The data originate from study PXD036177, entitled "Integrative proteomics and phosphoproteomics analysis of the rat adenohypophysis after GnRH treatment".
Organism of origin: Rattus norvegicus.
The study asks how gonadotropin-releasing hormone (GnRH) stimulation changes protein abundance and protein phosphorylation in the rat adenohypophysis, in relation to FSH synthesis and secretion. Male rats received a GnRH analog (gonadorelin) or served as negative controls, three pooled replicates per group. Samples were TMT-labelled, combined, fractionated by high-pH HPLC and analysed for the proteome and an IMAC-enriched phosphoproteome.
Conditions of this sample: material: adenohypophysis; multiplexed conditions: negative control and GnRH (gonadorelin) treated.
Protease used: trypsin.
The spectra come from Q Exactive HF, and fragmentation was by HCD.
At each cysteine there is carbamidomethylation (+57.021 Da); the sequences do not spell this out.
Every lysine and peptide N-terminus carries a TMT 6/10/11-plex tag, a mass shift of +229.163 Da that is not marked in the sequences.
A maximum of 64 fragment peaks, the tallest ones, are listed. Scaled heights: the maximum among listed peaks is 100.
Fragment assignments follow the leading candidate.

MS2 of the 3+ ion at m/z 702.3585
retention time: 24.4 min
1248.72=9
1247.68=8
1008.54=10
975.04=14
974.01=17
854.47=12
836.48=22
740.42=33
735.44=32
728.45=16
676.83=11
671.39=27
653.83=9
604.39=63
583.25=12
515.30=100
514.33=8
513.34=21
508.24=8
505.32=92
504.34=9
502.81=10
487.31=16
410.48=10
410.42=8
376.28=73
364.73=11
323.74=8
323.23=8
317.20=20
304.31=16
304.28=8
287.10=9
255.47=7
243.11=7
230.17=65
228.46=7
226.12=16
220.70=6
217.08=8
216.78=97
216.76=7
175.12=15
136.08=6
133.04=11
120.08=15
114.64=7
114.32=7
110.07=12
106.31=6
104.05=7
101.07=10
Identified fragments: y1 +K at 376.28, y2 +E at 505.32, y3 +V at 604.39, y4 +M at 735.44, y5 +T at 836.48, y7 +GD at 1008.54, b1 +S at 317.20, b3 +PT at 515.30, b5 +PQ at 740.42, b6 +N at 854.47, a3 at 487.31, int. DT at 217.08, int. PQ at 226.12, int. QN at 243.11, int. PQNQD at 583.25, imm Q at 101.07, imm M at 104.05, cleaved tag at 230.17
Peptide candidates:
1. SPTPQNQDGDTMVEK: very strong
Monoisotopic mass: 2104.0512 Da; Bond coverage: 10 of 14; Measured neutral mass: 2104.054 Da